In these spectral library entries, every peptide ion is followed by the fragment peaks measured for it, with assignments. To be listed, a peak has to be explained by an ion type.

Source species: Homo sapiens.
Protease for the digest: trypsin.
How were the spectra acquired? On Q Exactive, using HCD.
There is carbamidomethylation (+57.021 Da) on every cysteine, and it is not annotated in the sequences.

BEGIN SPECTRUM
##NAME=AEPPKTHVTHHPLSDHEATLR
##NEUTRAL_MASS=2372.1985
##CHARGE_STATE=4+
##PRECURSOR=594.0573
|mz|Abundance|assignment|
|:---|:---|:---|
|110.07|999|imm. H|
|173.09|837|a2|
|1138.59|821|y10|
|569.80|711|y10 2+|
|460.29|421|y4|
|201.09|389|b2|
|589.33|386|y5|
|928.45|346|y8|
|726.39|339|y6|
|102.06|309|imm. E|
|544.04|267|y19 4+|
|629.32|214|y11-H2O 2+|
|692.70|205|y18 3+|
|544.29|203|y19 4+ 13C|
|175.12|170|y1|
|638.32|163|y11 2+|
|363.70|150|y6 2+|
|1041.51|141|y9|
|413.20|125|int PLSD|
|925.97|111|y16 2+|
|725.04|111|y19 3+|
|338.18|98|int THV|
END SPECTRUM
Conf.: firm

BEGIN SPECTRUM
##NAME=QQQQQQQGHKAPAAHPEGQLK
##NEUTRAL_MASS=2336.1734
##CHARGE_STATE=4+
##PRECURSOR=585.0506
|mz|Abundance|assignment|
|:---|:---|:---|
|671.37|999|y6|
|240.10|490|b2-NH3|
|110.07|453|imm. H|
|129.10|426|y1-H2O|
|336.19|373|y6 2+|
|580.80|333|parent-NH3 4+|
|101.07|289|a1|
|368.16|274|b3-NH3|
|257.12|254|b2|
|580.55|232|parent-H2O 4+|
|524.28|228|y10 2+|
|147.11|202|y1|
|1047.56|169|y10|
|239.11|168|b2-H2O|
|130.09|157|y1-NH3|
|412.18|145|int PEGQ|
|445.28|131|y4|
|385.18|114|b3|
|574.32|111|y5|
|404.72|105|y7 2+|
|560.30|105|y11 2+ 13C|
|559.80|103|y11 2+|
|824.91|94|b15-H2O 2+|
|623.85|92|y12 2+|
|525.27|90|int PEGQL|
END SPECTRUM
Conf.: firm